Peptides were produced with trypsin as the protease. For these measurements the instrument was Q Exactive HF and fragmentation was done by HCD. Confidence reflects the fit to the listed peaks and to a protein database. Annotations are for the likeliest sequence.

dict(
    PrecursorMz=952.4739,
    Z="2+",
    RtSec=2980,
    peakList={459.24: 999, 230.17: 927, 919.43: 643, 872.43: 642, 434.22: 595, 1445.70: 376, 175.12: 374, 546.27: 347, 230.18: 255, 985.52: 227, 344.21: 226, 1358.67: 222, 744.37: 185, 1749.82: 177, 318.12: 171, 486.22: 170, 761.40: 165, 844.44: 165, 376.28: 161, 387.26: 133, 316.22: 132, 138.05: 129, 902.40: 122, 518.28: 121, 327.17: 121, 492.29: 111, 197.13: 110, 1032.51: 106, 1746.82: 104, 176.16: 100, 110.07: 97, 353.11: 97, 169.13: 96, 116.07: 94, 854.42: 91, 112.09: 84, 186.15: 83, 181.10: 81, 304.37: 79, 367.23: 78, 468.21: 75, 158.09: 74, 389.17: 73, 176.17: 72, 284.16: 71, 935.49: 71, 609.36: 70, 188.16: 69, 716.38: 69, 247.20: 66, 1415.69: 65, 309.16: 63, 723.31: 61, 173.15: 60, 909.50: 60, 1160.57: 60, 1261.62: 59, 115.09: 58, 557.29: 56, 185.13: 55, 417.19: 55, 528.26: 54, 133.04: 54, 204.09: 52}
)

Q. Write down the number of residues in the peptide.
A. 15 residues in total.

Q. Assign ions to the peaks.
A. {"imm. R-NH3": 112.09, "imm. C(cam)": 133.04, "y1-NH3": 158.09, "int. PV-CO": 169.13, "y1": 175.12, "int. PV": 197.13, "whole tag": 230.17, "int. PVS": 284.16, "int. PTQ-H2O": 309.16, "a1": 316.22, "y2-NH3": 318.12, "int. PTQ": 327.17, "b1": 344.21, "int. VSSD": 389.17, "y3-NH3": 417.19, "y3": 434.22, "b2": 459.24, "int. PVSSD": 486.22, "a3": 518.28, "b3-H2O": 528.26, "b3": 546.27, "a5": 716.38, "y6": 723.31, "b5": 744.37, "a6": 844.44, "b6-H2O": 854.42, "b6": 872.43, "y8-NH3": 902.40, "y8": 919.43, "b7": 985.52, "y9": 1032.51, "y10": 1160.57, "y11": 1261.62, "y12": 1358.67, "y13": 1445.70}

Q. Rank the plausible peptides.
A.
- (+229.16)-NDSPTQIPVSSDVC(+57.02)R [confident, 99%]

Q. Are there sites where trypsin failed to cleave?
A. Zero.

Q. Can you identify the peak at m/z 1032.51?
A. The ion y9 accounts for m/z 1032.51: the last 9 residues (IPVSSDVCR), charge 1+.

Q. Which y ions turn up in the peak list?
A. y1, y3, y6, y8, y9, y10, y11, y12 and y13.

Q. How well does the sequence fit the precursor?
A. Theoretical m/z 952.4727; mass error +1.3 ppm.